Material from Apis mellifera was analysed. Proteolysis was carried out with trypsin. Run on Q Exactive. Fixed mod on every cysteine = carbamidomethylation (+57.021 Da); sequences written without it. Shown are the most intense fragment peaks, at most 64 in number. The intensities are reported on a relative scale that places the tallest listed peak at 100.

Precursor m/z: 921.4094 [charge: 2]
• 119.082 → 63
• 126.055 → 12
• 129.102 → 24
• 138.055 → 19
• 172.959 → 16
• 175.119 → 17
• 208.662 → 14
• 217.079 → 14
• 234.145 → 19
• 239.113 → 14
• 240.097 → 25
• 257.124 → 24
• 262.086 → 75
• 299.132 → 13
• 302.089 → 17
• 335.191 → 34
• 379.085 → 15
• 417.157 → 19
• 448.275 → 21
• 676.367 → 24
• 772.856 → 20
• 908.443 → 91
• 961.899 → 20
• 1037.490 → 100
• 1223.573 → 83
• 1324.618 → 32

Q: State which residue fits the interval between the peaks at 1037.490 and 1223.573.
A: The gap amounts to 186.083; the matching residue is tryptophan (W) at residue mass 186.079.

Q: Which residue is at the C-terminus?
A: K, lysine.

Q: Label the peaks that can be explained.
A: y2 at 234.145; y3 at 335.191; y4 at 448.275; y6 at 676.367; y8 at 908.443; y9 at 1037.490; y10 at 1223.573; y11 at 1324.618; b2 at 262.086; y1-H2O at 129.102; QQ internal at 257.124; CQQ internal at 417.157

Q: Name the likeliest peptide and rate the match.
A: TCQQTWETMNNLTSK, probability 0.99

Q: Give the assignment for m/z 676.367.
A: It is y6 at m/z 676.367: the last 6 residues (NNLTSK), charge 1+.

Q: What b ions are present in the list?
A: b2.